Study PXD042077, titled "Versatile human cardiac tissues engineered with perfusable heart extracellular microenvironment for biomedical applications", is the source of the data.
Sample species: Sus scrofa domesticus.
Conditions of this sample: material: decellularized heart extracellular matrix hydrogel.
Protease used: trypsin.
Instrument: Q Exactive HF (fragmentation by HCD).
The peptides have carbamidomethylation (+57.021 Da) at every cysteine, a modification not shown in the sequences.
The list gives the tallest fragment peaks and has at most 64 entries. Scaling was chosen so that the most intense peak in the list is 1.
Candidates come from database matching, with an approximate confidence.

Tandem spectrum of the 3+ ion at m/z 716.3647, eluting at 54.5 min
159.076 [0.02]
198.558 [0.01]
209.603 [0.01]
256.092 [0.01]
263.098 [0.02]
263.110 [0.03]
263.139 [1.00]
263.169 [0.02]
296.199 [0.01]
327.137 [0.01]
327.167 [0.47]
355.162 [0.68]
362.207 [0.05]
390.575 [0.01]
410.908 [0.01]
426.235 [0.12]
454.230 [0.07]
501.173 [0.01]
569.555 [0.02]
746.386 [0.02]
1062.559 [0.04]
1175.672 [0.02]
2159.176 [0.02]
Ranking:
  (pyro)-QTAAVALCQLAAYSPGKVCR (60%)
  other (40%)
Fragment ions:
b4: 355.162
a4: 327.167
a5: 426.235
b5: 454.230